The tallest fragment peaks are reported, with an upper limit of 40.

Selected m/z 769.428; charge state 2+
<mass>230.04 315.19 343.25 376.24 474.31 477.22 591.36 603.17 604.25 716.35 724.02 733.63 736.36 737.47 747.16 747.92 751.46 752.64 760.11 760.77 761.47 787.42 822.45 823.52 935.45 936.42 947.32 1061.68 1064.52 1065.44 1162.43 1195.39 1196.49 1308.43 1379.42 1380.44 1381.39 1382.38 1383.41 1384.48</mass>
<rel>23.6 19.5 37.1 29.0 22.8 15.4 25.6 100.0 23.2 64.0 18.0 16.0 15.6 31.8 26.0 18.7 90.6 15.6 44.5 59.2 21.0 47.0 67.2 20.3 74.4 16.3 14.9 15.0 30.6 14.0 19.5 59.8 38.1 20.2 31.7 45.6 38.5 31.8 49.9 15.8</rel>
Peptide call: (tmt)-LMELAC(cam)NTK(tmt)
Estimated confidence: 0.99
PTMs: a TMT 6/10/11-plex tag on the N-terminus, carbamidomethylation on C6 and a TMT 6/10/11-plex tag on K9 | Chemical formula: C60[13C]8H118N14[15N]2O19S2 | Explained intensity: 67% | Cleavages seen: 8 of 8 | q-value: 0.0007 | Protein's organism: Mus musculus | Neutral mass: 1536.841 Da
Interpreted peaks: a1 at 315.19, b1 at 343.25, y1 at 376.24, b2 at 474.31, y2 at 477.22, y3 at 591.36, b3 at 603.17, b3 isotope at 604.25, b4 at 716.35, y4 at 751.46, y4 isotope at 752.64, precursor-H2O++ at 760.77, b5 at 787.42, y5 at 822.45, y5 isotope at 823.52, y6 at 935.45, y6 isotope at 936.42, b6 at 947.32, b7 at 1061.68, y7 at 1064.52, y7 isotope at 1065.44, b8 at 1162.43, y8 at 1195.39, y8 isotope at 1196.49

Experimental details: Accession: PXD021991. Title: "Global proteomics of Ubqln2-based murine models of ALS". Organisms in this study: Homo sapiens and Mus musculus. Cleaved with trypsin. Fragmentation technique: CID. Fragment m/z values are accurate only to about 0.5.